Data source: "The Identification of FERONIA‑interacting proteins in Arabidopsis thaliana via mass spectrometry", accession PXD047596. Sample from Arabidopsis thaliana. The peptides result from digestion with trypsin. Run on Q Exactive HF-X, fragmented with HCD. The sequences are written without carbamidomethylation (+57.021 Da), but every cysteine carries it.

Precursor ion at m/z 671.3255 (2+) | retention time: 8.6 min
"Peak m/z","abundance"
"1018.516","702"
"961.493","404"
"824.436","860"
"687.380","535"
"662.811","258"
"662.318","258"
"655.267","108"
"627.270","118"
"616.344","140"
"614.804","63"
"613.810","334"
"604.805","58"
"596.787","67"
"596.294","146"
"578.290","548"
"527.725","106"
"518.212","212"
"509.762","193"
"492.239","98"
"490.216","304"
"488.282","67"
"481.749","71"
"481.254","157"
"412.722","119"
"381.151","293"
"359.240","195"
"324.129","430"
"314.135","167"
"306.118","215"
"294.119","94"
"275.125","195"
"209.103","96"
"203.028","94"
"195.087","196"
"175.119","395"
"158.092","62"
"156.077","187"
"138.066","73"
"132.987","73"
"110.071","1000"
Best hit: DAHGHHAQEALR (near certain)
Error: +2.3 ppm
Share of listed intensity explained: 88%
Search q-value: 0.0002
Observed mass: 1340.636 Da
Identified fragments: 110.071 [immonium H], 824.436 [y7], 1018.516 [y9], 578.290 [y10++], 687.380 [y6], 324.129 [b3], 961.493 [y8], 175.119 [y1], 613.810 [y11++], 490.216 [a5], 381.151 [b4], 662.811 [parent-NH3++], 662.318 [parent-H2O++], 306.118 [b3-H2O], 518.212 [b5], 195.087 [HG internal], 275.125 [HH internal], 359.240 [y3], 509.762 [y9++], 481.254 [y8++], 616.344 [y5], 412.722 [y7++], 627.270 [a6], 655.267 [b6], 527.725 [b10++], 209.103 [AH internal], 488.282 [y4], 158.092 [y1-NH3], 604.805 [y11-H2O++]